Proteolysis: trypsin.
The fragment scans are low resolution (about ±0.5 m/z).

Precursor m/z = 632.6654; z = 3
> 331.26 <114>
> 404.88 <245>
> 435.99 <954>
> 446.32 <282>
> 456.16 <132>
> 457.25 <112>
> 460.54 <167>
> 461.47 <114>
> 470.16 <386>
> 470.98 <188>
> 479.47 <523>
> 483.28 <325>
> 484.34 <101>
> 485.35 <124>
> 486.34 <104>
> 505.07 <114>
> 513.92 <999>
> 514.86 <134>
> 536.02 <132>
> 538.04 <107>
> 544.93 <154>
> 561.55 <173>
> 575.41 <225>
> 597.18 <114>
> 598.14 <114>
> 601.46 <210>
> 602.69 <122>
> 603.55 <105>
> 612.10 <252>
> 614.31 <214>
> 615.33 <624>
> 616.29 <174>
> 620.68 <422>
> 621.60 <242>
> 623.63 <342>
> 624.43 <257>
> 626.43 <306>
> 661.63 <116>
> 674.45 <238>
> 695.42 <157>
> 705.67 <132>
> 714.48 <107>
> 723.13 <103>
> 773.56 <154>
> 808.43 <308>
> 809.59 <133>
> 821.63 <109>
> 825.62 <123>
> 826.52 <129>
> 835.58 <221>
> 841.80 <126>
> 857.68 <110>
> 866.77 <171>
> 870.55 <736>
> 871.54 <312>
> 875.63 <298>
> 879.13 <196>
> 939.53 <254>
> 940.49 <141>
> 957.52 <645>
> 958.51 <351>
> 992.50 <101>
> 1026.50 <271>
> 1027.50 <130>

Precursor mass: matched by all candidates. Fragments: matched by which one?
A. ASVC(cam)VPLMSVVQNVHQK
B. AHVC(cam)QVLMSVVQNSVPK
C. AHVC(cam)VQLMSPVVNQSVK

C, AHVC(cam)VQLMSPVVNQSVK. The b and y ion matches total 2 for A, 16 for B and 22 for C.

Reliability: 0.99
Explained peaks: {"b_9++": 513.92, "y_8++": 435.99, "y_8": 870.55, "y_9": 957.52, "y_9++": 479.47, "b_8++": 470.16, "y_9 13C": 958.51, "y_8 13C": 871.54, "b_7": 808.43, "b_16++": 875.63, "b_9": 1026.50, "b_8": 939.53, "b_11++": 612.10, "b_7++": 404.88, "y_6": 674.45, "y_5": 575.41, "y_11++": 601.46, "b_6": 695.42, "y_10++": 544.93, "y_7 or b_14-H2O++": 773.56, "b_8 13C": 940.49, "b_7 13C": 809.59, "b_9 13C": 1027.50, "b_12++": 661.63}